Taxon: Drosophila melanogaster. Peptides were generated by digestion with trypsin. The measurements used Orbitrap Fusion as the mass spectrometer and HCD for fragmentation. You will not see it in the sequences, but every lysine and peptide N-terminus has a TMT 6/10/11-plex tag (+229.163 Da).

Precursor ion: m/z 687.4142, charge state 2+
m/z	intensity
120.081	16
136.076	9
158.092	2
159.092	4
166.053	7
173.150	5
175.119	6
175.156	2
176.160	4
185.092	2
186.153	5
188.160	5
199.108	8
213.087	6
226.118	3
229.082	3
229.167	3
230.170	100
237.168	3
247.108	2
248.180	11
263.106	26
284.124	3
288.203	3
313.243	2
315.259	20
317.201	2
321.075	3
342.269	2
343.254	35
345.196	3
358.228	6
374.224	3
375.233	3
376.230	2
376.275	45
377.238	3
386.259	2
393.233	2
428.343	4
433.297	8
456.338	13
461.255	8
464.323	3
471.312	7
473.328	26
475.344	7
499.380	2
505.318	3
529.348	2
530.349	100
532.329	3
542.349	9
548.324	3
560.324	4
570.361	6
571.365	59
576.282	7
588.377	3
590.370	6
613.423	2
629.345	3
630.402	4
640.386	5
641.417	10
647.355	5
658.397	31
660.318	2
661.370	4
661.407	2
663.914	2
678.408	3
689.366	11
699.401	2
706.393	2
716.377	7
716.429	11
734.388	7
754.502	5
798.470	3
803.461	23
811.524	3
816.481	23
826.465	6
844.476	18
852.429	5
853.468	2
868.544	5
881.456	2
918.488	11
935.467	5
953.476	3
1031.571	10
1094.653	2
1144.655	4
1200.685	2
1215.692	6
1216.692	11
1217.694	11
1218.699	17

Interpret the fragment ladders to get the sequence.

Neutral precursor mass: 1372.814 Da, from m/z 687.4142 at charge 2+.

y ions: C-terminus first, starting mass water plus a proton (19.018):
y1 376.275: +357.257 = K(+229.16)
y2 433.297: +57.022 = G
y3 530.349: +97.052 = P
y4 716.429: +186.080 = W
y5 803.461: +87.032 = S
y6 918.488: +115.027 = D
y7 1031.571: +113.083 = L/I
End of the y ladder to MH+: 342.25 = L/I with the terminal +229.16

With a proton (1.007) as the starting point, the b ladder from the N-terminus reads:
b1 343.254: +342.247 = L/I with the terminal +229.16
b2 456.338: +113.084 = L/I
b3 571.365: +115.027 = D
b4 658.397: +87.032 = S
b5 844.476: +186.079 = W
From the last b ion to the whole peptide (MH+, less water): 511.33 = a gap (residues unknown)

It matches LLDSWPGK, which is 1372.812 Da by calculation. These steps cannot tell L from I.

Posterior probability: 99%
Marked peaks:
mz,ion
159.09,W immonium
230.17,whole tag
315.26,a1
343.25,b1
376.28,y1
428.34,a2
433.30,y2
456.34,b2
530.35,y3
571.37,b3
630.40,a4
640.39,b4-18
658.40,b4
678.41,parent-18^2
699.40,y4-17
716.43,y4
803.46,y5
816.48,a5
826.47,b5-18
844.48,b5
918.49,y6
1031.57,y7